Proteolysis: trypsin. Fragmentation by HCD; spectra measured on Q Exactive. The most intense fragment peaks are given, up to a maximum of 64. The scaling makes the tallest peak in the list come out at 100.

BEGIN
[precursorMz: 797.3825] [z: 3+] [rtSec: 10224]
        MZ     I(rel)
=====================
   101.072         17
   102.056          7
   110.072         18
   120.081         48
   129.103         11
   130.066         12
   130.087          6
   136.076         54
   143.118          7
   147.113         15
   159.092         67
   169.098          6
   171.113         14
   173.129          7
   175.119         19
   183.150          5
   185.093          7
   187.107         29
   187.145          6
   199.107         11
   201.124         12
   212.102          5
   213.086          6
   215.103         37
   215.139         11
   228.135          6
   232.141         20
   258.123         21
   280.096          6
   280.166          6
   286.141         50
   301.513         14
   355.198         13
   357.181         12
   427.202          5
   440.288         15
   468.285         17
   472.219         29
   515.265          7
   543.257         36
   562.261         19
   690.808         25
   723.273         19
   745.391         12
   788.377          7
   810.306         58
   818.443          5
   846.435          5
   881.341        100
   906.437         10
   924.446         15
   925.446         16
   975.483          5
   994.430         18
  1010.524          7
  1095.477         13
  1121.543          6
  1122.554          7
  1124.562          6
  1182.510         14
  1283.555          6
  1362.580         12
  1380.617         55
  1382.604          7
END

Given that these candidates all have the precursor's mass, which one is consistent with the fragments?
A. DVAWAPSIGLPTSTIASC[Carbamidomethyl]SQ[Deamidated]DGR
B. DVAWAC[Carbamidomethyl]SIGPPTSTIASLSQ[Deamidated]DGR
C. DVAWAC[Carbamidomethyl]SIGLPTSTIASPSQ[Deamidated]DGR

DVAWAPSIGLPTSTIASC[Carbamidomethyl]SQ[Deamidated]DGR, candidate A. Matched b and y ions per candidate: 17 for A, 7 for B and 7 for C.

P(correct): 0.95
What each peak is:
143.118  internal VA-CO
159.092  Imm-W
169.098  internal AP
171.113  internal VA
173.129  internal SI-CO
175.119  y1
185.093  internal PS
187.107  a2
187.145  internal TI-CO
199.107  internal PT
201.124  internal SI
215.103  b2
215.139  internal TI
232.141  y2
258.123  internal AW
286.141  b3
355.198  internal PSIG
468.285  internal PSIGL
472.219  b4
515.265  a5
543.257  b5
690.808  y13++
723.273  y6
810.306  y7
881.341  y8
924.446  y18++
994.430  y9
1010.524  b10
1095.477  y10
1182.510  y11
1283.555  y12
1380.617  y13